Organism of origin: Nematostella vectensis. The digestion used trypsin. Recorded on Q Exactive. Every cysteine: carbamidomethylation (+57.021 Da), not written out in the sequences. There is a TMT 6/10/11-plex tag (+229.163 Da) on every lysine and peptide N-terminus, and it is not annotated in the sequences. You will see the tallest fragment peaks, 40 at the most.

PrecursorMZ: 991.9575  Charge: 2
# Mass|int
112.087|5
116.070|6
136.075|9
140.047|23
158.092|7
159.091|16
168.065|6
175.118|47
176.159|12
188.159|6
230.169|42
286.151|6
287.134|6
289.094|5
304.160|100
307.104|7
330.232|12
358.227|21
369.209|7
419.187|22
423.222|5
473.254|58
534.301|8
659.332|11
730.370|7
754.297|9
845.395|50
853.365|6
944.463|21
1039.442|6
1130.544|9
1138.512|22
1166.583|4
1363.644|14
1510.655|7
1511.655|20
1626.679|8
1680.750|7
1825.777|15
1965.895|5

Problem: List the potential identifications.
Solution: QDWADVWVGYDDER (prob. 99%)

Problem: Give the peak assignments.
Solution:
* 304.16 = y2
* 473.25 = b2
* 845.40 = b5
* 175.12 = y1
* 230.17 = tag ion
* 1138.51 = y9
* 419.19 = y3
* 358.23 = b1
* 944.46 = b6
* 159.09 = imm W
* 330.23 = a1
* 659.33 = b3
* 1130.54 = b7
* 754.30 = y6
* 136.08 = imm Y
* 730.37 = b4
* 158.09 = y1-NH3
* 1510.66 = y12
* 286.15 = y2-H2O
* 1039.44 = y8
* 853.37 = y7
* 287.13 = y2-NH3
* 112.09 = imm R-NH3